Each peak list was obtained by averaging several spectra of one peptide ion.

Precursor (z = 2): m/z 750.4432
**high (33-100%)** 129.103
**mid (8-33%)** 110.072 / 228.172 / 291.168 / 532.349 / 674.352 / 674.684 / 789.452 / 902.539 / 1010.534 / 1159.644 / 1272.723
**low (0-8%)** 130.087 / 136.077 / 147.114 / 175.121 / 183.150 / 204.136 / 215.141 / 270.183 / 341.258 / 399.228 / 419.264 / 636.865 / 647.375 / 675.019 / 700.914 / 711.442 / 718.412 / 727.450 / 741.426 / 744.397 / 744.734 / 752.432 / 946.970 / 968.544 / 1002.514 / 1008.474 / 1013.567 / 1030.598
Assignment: VKLEQIAADIKSGK
Estimated probability: 0.99
Calculated monoisotopic mass: 1498.8719 Da; Intensity explained: 65%; Cleavages seen: 13 of 13; From protein: Chaperone SurA (surA, P0ABZ6); Position in protein: 305-318
Ion assignments: 129.103 y1-18; 789.452 y8; 228.172 b2; 1272.723 y12; 291.168 y3; 1159.644 y11; 902.539 y9; 532.349 y5; 700.914 y13^2; 147.114 y1; 1030.598 y10; 718.412 y7; 341.258 b3; 419.264 y4; 968.544 b9; 636.865 y12^2; 130.087 y1-17; 711.442 b6; 1013.567 y10-17; 647.375 y6; 204.136 y2

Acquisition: The sample comes from Escherichia coli. Ions fragmented via HCD.